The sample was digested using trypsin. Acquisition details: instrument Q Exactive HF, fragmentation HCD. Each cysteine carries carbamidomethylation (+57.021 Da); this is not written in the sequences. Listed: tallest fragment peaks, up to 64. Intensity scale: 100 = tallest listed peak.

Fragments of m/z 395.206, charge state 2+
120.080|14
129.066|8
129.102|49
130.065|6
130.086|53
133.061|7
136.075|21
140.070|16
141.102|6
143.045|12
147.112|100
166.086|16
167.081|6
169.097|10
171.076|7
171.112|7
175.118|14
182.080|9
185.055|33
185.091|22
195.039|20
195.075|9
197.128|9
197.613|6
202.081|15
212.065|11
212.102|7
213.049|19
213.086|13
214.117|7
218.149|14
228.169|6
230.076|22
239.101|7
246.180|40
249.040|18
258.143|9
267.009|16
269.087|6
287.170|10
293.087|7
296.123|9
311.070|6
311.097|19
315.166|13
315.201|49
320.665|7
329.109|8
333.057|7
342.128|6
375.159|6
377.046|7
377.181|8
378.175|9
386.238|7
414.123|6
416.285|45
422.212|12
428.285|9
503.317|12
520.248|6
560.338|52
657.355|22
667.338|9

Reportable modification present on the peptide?
No.

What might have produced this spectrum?
DNGSGLVK
Probability correct: 99%

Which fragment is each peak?
- y1, 147.112
- y1-NH3, 130.086
- y6, 560.338
- y1-H2O, 129.102
- y4, 416.285
- y2, 246.180
- y7-NH3, 657.355
- b2, 230.076
- b2-NH3, 213.049
- a2, 202.081
- int. GSGL, 315.166
- y5, 503.317
- b2-H2O, 212.065
- int. SGL, 258.143
- b3-H2O, 269.087
- y2-H2O, 228.169
- b5-NH3, 414.123

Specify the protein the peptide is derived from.
Actin, alpha skeletal muscle (Acta1, P68134), residues 13 to 20; it is shared, with other genes numbering 1.

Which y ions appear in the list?
y1, y2, y4, y5 and y6.